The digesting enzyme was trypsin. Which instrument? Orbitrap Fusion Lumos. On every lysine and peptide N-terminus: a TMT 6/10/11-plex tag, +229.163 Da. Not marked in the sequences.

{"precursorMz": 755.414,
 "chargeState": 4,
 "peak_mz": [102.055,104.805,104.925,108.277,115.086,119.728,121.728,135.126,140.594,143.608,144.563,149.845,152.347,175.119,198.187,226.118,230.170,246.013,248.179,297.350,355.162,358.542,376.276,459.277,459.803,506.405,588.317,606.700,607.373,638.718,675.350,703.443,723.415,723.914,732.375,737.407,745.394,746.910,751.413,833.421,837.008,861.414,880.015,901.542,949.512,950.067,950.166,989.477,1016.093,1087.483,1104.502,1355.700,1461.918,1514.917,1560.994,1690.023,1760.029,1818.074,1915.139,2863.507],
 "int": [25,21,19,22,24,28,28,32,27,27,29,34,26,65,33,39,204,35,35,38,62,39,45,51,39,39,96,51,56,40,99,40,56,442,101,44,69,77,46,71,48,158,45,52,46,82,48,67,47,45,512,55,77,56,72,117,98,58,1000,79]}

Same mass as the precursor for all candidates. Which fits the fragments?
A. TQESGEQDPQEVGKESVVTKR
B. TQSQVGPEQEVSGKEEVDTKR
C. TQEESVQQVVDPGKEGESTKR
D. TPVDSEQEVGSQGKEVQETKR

Option A.

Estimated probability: 99%
Assignments: imm(E) 102.055; y(1) 175.119; int PQ 226.118; whole tag 230.170; int PQE 355.162; b(2) 459.277; y(6)++ 459.803; b(3) 588.317; y(12)+++ 606.700; b(4) 675.350; b(5) 732.375; a(6) 833.421; y(11)-NH3++ 837.008; b(6) 861.414; b(7) 989.477; b(8)-NH3 1087.483; b(8) 1104.502; y(9) 1461.918; y(10) 1560.994; y(11) 1690.023; y(12) 1818.074; y(13) 1915.139